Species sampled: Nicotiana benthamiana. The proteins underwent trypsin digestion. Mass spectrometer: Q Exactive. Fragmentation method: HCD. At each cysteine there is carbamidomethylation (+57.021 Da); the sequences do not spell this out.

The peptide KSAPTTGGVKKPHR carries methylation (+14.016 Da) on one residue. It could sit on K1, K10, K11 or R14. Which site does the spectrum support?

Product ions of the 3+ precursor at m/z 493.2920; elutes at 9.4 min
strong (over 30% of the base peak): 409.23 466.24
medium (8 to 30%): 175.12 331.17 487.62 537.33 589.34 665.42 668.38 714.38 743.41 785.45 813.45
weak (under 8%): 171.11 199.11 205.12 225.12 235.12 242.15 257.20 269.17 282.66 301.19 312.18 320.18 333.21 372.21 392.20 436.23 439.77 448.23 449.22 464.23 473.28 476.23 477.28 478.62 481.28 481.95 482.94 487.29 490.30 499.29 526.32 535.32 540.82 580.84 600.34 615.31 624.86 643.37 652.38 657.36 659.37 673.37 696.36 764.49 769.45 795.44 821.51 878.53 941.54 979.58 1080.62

It is on K1, making the peptide K(+14.02)SAPTTGGVKKPHR. ion(s): y11++ at 589.34, y5+ at 665.42 and b9+ at 813.45 | fits: K1 | does not fit: K10. When tested against y4+ at 537.33, y11++ at 589.34 and y5+ at 665.42, the placement at K1 holds and the placement at K11 does not. ion(s): y3+ at 409.23, y4+ at 537.33 and y11++ at 589.34 | fits: K1 | does not fit: R14.

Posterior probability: 90%
Fragment ions: 175.12 [y1+] | 312.18 [y2+] | 409.23 [y3+] | 205.12 [y3++] | 537.33 [y4+] | 269.17 [y4++] | 665.42 [y5+] | 333.21 [y5++] | 764.49 [y6+] | 821.51 [y7+] | 878.53 [y8+] | 439.77 [y8++] | 979.58 [y9+] | 490.30 [y9++] | 1080.62 [y10+] | 540.82 [y10++] | 589.34 [y11++] | 624.86 [y12++] | 668.38 [y13++] | 301.19 [b3+] | 499.29 [b5+] | 600.34 [b6+] | 657.36 [b7+] | 714.38 [b8+] | 813.45 [b9+] | 941.54 [b10+] | 535.32 [b11++] | 652.38 [b13++] | 392.20 [y3-NH3+] | 580.84 [y11-NH3++] | 659.37 [y13-H2O++] | 481.28 [b5-H2O+] | 320.18 [b7-H2O++] | 696.36 [b8-H2O+] | 795.44 [b9-H2O+] | 526.32 [b11-H2O++] | 643.37 [b13-H2O++] | 785.45 [a9+] | 487.29 [precursor-H2O+++] | 487.62 [precursor-NH3+++] | 171.11 [int. PT-CO] | 199.11 [int. PT] | 235.12 [int. PH] | 257.20 [int. KK]